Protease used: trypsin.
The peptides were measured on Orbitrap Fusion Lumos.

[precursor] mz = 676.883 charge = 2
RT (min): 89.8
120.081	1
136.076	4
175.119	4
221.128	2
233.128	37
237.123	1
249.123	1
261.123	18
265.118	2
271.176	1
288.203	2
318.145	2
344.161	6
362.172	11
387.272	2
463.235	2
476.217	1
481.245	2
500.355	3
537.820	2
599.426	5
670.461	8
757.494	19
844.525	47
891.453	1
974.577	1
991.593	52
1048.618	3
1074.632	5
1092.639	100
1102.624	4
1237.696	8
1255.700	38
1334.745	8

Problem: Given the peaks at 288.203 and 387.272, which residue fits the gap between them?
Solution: The spacing of 99.069 matches valine (V), whose residue mass is 99.068.

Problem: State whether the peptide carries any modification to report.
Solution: Modifications to report: none.

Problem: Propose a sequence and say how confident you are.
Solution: PYTFSSAVLVIR
Confidence: 0.99

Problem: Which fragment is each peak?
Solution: 1092.639 y10; 991.593 y9; 844.525 y8; 1255.700 y11; 233.128 a2; 757.494 y7; 261.123 b2; 362.172 b3; 1237.696 y11-H2O; 670.461 y6; 344.161 b3-H2O; 599.426 y5; 1074.632 y10-H2O; 136.076 imm Y; 175.119 y1; 500.355 y4; 265.118 internal YT; 387.272 y3; 288.203 y2; 221.128 internal TF-CO; 537.820 y10-H2O++; 237.123 internal YT-CO; 271.176 y2-NH3; 249.123 internal TF; 120.081 imm F

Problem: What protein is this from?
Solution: Cysteine ABC transporter, substrate-binding protein (E1948_02165, A0AAE8P9K4), residues 115 to 126; number of other genes with the same peptide: 7.

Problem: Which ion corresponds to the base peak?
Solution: What appears at m/z 1092.639 is y10, namely the last 10 residues (TFSSAVLVIR), charge 1+.